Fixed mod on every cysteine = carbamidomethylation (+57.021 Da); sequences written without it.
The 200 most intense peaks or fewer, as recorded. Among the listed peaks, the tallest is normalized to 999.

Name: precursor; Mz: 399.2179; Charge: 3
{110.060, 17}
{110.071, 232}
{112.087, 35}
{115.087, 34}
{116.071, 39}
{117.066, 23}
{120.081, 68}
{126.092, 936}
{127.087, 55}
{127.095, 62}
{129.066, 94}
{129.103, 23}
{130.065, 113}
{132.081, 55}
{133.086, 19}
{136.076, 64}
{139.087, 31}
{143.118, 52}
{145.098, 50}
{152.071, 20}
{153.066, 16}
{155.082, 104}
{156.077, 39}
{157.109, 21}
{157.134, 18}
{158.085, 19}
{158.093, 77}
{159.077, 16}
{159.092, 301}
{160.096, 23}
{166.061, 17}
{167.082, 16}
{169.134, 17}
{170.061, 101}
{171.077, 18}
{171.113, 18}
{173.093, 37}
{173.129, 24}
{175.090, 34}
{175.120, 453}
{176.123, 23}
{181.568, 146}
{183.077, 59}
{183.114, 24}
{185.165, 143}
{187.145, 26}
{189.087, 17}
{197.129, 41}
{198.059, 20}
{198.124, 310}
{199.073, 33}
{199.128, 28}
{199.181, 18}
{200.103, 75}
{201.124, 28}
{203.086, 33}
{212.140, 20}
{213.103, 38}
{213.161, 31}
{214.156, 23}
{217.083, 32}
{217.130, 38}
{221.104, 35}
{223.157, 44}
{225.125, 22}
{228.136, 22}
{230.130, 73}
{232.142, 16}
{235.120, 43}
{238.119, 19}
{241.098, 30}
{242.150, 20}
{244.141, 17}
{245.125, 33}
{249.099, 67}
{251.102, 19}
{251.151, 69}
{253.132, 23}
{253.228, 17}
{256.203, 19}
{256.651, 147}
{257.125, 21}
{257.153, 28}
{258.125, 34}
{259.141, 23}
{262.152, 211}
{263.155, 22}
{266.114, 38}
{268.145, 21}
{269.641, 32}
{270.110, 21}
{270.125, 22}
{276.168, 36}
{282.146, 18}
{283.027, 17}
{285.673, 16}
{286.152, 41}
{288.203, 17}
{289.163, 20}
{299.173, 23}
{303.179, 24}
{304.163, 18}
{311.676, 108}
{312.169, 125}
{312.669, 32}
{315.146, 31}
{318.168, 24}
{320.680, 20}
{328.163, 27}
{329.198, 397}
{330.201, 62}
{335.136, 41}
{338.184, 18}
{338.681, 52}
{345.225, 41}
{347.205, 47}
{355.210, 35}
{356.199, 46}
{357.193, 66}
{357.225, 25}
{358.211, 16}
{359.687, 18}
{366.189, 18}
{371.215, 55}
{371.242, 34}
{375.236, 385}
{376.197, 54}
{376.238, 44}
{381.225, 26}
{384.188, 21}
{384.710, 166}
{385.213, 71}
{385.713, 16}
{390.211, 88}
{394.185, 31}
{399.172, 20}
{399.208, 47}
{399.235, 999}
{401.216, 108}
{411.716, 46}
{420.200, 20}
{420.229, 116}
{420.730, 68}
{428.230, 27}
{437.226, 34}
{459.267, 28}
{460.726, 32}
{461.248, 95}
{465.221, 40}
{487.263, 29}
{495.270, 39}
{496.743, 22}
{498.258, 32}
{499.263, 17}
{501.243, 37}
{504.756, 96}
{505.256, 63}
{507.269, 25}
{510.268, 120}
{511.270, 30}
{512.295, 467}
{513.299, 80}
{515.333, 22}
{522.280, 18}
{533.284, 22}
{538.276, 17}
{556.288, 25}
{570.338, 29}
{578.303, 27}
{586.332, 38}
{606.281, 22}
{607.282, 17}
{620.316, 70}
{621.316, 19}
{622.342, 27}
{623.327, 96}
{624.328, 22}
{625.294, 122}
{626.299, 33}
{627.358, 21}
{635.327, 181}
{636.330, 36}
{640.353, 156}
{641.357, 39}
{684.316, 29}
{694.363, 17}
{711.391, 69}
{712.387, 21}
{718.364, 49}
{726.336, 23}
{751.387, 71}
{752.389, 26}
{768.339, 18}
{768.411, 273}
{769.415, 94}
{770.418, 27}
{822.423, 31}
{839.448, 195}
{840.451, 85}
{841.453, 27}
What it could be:
1. K[Acetyl]WAGAQHLSR (high)
Modified residues: acetylation on K1 | Formula: C53H82N18O14 | Monoisotopic mass: 1194.6258 Da | Mass error: +5.1 ppm | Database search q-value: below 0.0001 | Measured neutral mass: 1194.632 Da | Residues the ladder does not order: K1-W2
Identified fragments: 126.092 Imm-K(ac)-NH3 | 512.295 y4 | 175.120 y1 | 329.198 a2 | 375.236 y3 | 159.092 Imm-W | 768.411 y7 | 110.071 Imm-H | 262.152 y2 | 839.448 y8 | 384.710 y7^2 | 640.353 y5 | 256.651 y4^2 | 312.169 y5-NH3^2 | 420.229 y8^2 | 311.676 y5-H2O^2 | 623.327 y5-NH3 | 504.756 y9-NH3^2 | 769.415 y7+i | 129.066 int. AG | 840.451 y8+i | 513.299 y4+i | 158.093 y1-NH3 | 200.103 int. AQ | 230.130 int. WA-CO | 751.387 y7-NH3 | 385.213 y7^2+i | 711.391 y6 | 251.151 int. HL | 420.730 y8^2+i | 357.193 b2 | 505.256 y9-NH3^2+i | 127.095 Imm-K(ac)-NH3+i | 330.201 a2+i | 376.197 y7-NH3^2 | 143.118 a1 | 411.716 y8-NH3^2 | 356.199 y6^2 | 376.238 y3+i | 223.157 int. HL-CO | 495.270 y4-NH3 | 641.357 y5+i | 112.087 Imm-R-NH3 | 258.125 int. WA | 245.125 y2-NH3 | 312.669 y5-NH3^2+i | 269.641 b5-H2O^2 | 394.185 int. GAQH | 822.423 y8-NH3 | 315.146 int. WAG | 257.153 y4^2+i | 201.124 int. LS | 428.230 b3 | 622.342 y5-H2O | 770.418 y7+2i | 328.163 int. AGAQ | 841.453 y8+2i | 752.389 y7-NH3+i | 357.225 y3-H2O | 556.288 b5 | 183.114 int. LS-H2O | 173.129 int. LS-CO | 160.096 Imm-W+i | 176.123 y1+i | 263.155 y2+i | 624.328 y5-NH3+i | 257.125 int. GAQ | 157.109 y1-H2O | 320.680 y5^2 | 338.184 int. HLS | 694.363 y6-NH3 | 244.141 y2-H2O | 538.276 b5-H2O | 358.211 y3-NH3 | 385.713 y7^2+2i

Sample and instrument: The sample was sourced from Saccharomyces cerevisiae. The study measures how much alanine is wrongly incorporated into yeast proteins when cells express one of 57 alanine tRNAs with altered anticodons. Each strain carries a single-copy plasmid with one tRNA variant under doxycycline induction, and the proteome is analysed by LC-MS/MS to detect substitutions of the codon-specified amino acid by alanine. Sample details: material: cells; medium: medium lacking leucine and uracil. Cleavage enzyme: trypsin. Instrument: Orbitrap Eclipse; fragmentation: HCD.